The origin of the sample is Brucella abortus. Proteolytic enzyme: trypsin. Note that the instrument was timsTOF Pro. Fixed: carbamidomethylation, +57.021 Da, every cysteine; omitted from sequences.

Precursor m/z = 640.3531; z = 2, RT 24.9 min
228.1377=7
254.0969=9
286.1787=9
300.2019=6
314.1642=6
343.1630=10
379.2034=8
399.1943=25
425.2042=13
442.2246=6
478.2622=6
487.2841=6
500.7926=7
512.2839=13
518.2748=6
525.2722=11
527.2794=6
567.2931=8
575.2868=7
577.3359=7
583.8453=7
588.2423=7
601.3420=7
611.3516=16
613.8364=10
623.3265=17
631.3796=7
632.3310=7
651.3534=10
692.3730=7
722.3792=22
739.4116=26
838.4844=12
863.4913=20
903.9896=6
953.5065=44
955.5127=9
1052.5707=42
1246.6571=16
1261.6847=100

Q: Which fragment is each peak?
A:
y8	953.5065
y9	1052.5707
y6	739.4116
y3	399.1943
y6-NH3	722.3792
b8-H2O	863.4913
y5	611.3516
y4	512.2839
b4-NH3	425.2042
y7	838.4844
b6-H2O	651.3534
int(DVQ)	343.1630
b10++	567.2931
b2	228.1377
b4	442.2246
y9-NH3++	518.2748

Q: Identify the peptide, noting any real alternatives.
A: {"QVVDVQVLHDK": "confident"}

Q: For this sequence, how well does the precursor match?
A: Compared with the calculated m/z (640.3539), the error amounts to -1.2 ppm.

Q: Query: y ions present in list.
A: y3, y4, y5, y6, y7, y8 and y9.

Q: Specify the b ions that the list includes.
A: b2, b4 and b10.

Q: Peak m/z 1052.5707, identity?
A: m/z: 1052.5707 | Ion: y9 | Description: the last 9 residues (VDVQVLHDK), charge 1+